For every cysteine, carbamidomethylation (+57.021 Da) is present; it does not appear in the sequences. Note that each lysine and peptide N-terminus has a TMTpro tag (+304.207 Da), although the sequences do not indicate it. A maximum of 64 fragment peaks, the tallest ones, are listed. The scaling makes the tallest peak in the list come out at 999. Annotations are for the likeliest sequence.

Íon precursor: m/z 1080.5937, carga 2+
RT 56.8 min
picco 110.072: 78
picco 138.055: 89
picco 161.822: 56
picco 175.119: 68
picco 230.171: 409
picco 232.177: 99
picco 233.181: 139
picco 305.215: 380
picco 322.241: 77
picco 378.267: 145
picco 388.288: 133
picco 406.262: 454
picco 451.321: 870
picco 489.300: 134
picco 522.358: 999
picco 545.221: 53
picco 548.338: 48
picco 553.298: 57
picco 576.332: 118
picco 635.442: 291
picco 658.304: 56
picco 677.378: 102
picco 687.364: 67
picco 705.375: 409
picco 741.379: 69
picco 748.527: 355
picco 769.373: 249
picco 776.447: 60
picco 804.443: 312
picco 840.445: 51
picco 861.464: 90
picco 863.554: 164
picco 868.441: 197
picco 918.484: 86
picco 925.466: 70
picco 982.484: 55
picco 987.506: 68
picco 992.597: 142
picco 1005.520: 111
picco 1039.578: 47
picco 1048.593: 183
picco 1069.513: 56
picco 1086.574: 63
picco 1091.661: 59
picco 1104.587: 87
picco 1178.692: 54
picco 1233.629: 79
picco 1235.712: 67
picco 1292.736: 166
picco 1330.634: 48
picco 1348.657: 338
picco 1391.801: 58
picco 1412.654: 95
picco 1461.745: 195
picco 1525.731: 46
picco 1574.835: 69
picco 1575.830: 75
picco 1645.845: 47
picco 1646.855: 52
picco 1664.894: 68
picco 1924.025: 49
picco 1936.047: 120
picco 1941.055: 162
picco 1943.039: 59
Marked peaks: 522.358 [y2]; 451.321 [y1]; 406.262 [b1]; 705.375 [b4-CH4SO]; 305.215 [cleaved tag]; 748.527 [y4]; 1348.657 [b11-CH4SO]; 804.443 [y13^2]; 635.442 [y3]; 769.373 [b4]; 868.441 [b5]; 1461.745 [b12-CH4SO]; 1048.593 [precursor-CH4SO^2]; 1292.736 [y10]; 863.554 [y5]; 378.267 [a1]; 992.597 [y6]; 489.300 [b2-CH4SO]; 576.332 [b3-CH4SO]; 1005.520 [b8-CH4SO]; 1412.654 [b11]; 861.464 [b6-CH4SO]; 1104.587 [b9-CH4SO]; 918.484 [b7-CH4SO]; 1233.629 [b10-CH4SO]; 925.466 [b6]; 741.379 [a4]; 1235.712 [y9]; 1091.661 [y7]; 1391.801 [y11]; 553.298 [b2]; 1069.513 [b8]; 982.484 [b7]; 1178.692 [y8]; 840.445 [a5]; 1525.731 [b12]
Ranked matches: {"TM(+15.99)SEVGGSVEDLIAK": "very strong, 99%"}
Mods: oxidation on M2; Elemental formula: C80[13C]14H160N18[15N]4O32S; Theoretical neutral mass: 2159.1641 Da; Bond coverage: 13 of 14; Source protein: Cathepsin D (CTSD, P07339); Protein positions: 35-49; Taxon: Homo sapiens; Residues the ladder does not order: S3-E4

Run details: Organism: Homo sapiens. Experimental condition: strain: PC3; fraction: 7. Proteins were proteolysed with trypsin. Note that the data were acquired on Q Exactive with HCD fragmentation.